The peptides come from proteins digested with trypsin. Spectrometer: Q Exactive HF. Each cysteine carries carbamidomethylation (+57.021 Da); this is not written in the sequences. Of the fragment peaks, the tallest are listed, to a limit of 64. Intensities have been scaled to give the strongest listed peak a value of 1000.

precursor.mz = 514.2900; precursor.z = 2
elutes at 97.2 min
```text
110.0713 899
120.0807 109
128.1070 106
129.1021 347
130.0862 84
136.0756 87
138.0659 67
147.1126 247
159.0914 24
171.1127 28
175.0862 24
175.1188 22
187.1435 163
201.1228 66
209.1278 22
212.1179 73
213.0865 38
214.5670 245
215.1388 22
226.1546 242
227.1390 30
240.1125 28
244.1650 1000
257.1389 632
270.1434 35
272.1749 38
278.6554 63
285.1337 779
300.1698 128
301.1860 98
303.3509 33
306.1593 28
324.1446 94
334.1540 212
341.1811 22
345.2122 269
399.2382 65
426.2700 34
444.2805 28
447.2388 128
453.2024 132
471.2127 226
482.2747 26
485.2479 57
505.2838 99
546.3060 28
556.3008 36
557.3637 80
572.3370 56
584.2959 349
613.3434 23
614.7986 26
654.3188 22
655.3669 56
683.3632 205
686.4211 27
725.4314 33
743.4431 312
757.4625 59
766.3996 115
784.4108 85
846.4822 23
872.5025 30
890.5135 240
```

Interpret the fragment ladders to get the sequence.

Precursor m/z 514.2900 at 2+ works out to 1026.565 Da neutral mass.

Beginning at water plus a proton (19.018), read the y ions from the C-terminus:
y1 147.1126: +128.0948 = K
y2 244.1650: +97.0524 = P
y3 345.2122: +101.0472 = T
y4 444.2805: +99.0683 = V
y5 557.3637: +113.0832 = L/I
y6 743.4431: +186.0794 = W
y7 890.5135: +147.0704 = F
From the final y ion to the whole peptide (MH+): 137.06 = H

We read the b series from the N-terminus, starting from a proton (1.007):
b2 285.1337: +284.1264 = possibly F + H (order not shown)
b3 471.2127: +186.0790 = W
b4 584.2959: +113.0832 = L/I
b5 683.3632: +99.0673 = V
b6 784.4108: +101.0476 = T
Remaining mass between the last b ion and MH+ - H2O: 225.15 = possibly K + P (order not shown)

For the matched peptide, HFWLVTPK, the calculated mass is 1026.565 Da. The steps do not tell L from I, so the letters chosen there are not shown by the ladders.

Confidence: secure
Fragment matches:
y2 244.1650
imm H 110.0713
b2 285.1337
a2 257.1389
b4 584.2959
y1-H2O 129.1021
y6 743.4431
y3 345.2122
y1 147.1126
y2-H2O 226.1546
y7 890.5135
b3 471.2127
int FW 334.1540
b5 683.3632
b3-H2O 453.2024
int FWL 447.2388
int WL 300.1698
b6-H2O 766.3996
imm F 120.0807
precursor-H2O++ 505.2838
b6 784.4108
y1-NH3 130.0862
y5 557.3637
int VT 201.1228
int WLV 399.2382
a5 655.3669
int WL-CO 272.1749
a4 556.3008
y4-H2O 426.2700
y6-H2O 725.4314
y2-NH3 227.1390
y7-H2O 872.5025
int FW-CO 306.1593
y4 444.2805
int FWLV 546.3060
imm W 159.0914